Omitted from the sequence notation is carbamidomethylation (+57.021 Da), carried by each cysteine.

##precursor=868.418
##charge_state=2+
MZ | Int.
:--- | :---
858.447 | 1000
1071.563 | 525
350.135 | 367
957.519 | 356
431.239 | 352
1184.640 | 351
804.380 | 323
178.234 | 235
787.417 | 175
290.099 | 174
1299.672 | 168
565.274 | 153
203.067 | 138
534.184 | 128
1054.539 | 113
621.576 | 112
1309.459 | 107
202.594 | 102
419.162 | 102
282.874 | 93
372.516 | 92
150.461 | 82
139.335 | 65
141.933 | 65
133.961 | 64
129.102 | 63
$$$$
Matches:
  SDSFDLNVALQDHFK (99%)
Mods: none
Chemical formula: C77H114N20O26
Monoisotopic mass: 1734.8213 Da
Explained intensity: 73%
Bond coverage: 9 of 14
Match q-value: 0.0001
Order not shown by the fragments: S1-D2, L10-D12, H13-K15
Ion assignments:
mz,ion
129.102,y1-H2O+
203.067,b2+
290.099,b3+
350.135,internal DSF
419.162,b4-H2O+
431.239,y3+
534.184,b5-H2O+
787.417,y6+
858.447,y7+
957.519,y8+
1054.539,y9-NH3+
1071.563,y9+
1184.640,y10+
1299.672,y11+

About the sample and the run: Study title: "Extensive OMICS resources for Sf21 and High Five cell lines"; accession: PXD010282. Organisms in this study: Spodoptera frugiperda and Trichoplusia ni. The sample: strain: High Five; material: cells; extract: tryptic peptides, high pH reversed-phase prefractionated; method: MaxQuant Andromeda peak list, HCD FTMS. Digestion enzyme: trypsin. Peaks come from MaxQuant's processed lists, in which most multiply charged fragments are given as 1+.